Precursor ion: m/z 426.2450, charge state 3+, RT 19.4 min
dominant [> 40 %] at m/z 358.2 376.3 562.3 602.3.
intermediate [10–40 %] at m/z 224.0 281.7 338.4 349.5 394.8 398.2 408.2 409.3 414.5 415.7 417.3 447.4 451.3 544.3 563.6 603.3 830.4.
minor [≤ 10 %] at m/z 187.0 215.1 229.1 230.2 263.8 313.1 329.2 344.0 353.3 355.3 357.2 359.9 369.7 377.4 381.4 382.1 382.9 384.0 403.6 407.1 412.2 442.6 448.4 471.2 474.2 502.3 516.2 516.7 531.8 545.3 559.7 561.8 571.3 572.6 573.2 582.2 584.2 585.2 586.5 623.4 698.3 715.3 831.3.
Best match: LTAANMLDAK[TMT6plex], probability 99%
Modified residues: a TMT 6/10/11-plex tag on K10; Formula: C52[13C]4H98N13[15N]O17S; Share of listed intensity explained: 63%; Backbone bonds with an ion: 7 of 9; Protein: Anaerobic glycerol-3-phosphate dehydrogenase subunit A (glpA, P0A9C1); Location: 153-162; Protein's organism: Escherichia coli; Neutral mass: 1275.713 Da
Marked peaks: 215.1 b2, 281.7 y3 2+, 338.4 y4 2+, 357.2 b4, 358.2 b7 2+ or y1-H2O, 376.3 y1, 377.4 y1 isotope, 394.8 y5-H2O 2+, 415.7 b8 2+, 447.4 y2, 448.4 y2 isotope, 451.3 b9 2+, 471.2 b5, 531.8 y8 2+, 544.3 y3-H2O, 562.3 y3, 584.2 b6-H2O, 602.3 b6, 603.3 b6 isotope, 715.3 b7, 830.4 b8, 831.3 b8 isotope

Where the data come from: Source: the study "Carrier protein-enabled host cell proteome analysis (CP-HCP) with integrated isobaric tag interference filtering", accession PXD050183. Taxon: Escherichia coli. Recorded for this sample: strain: DH5-alpha; material: cell lysate digest; medium: LB broth. Proteins were cut into peptides with trypsin. Data were collected with CID fragmentation on Orbitrap Fusion. Expect fragment mass errors of up to 0.5 m/z.